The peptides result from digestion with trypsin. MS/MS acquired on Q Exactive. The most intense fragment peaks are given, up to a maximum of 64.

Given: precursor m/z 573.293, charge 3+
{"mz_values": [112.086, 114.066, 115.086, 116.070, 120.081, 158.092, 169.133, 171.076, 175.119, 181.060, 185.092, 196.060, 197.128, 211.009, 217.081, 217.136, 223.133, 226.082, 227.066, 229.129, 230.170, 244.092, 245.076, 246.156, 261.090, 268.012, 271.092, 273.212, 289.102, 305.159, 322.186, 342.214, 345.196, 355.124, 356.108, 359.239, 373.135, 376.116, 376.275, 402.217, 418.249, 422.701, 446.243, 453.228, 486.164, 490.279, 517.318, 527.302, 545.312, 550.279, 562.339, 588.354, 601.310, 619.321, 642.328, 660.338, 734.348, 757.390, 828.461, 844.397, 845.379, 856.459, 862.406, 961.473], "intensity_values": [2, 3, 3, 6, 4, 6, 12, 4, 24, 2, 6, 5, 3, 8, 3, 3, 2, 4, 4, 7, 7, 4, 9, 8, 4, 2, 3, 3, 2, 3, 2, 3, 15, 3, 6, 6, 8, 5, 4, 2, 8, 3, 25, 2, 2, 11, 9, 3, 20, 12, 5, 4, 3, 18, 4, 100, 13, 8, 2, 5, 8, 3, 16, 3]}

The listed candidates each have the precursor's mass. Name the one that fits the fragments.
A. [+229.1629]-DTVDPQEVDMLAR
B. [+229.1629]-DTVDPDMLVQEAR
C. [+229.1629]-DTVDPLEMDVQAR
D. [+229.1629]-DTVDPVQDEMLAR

D, namely [+229.1629]-DTVDPVQDEMLAR. Matched b and y fragment ions: 10 for A, 8 for B, 8 for C and 14 for D.

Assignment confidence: 0.99
Assignments:
ion	m/z
y1	175.119
y2	246.156
y3	359.239
y4	490.279
y5	619.321
y6	734.348
y7	862.406
y8	961.473
b1	345.196
b2	446.243
b3	545.312
b4	660.338
b5	757.390
b6	856.459
y1-NH3	158.092
y2-NH3	229.129
y3-NH3	342.214
y5-H2O	601.310
y7-H2O	844.397
y7-NH3	845.379
y7-H2O^2	422.701
b3-H2O	527.302
b4-H2O	642.328
a2	418.249
a3	517.318
a6	828.461
int(PV-CO)	169.133
int(PV)	197.128
int(DE-CO)	217.081
int(DE-H2O)	227.066
int(QD)	244.092
int(DE)	245.076
int(EM)	261.090
int(QDE-H2O)	355.124
int(QDE)	373.135
int(DEM)	376.116
imm(R-NH3)	112.086
tag ion	230.170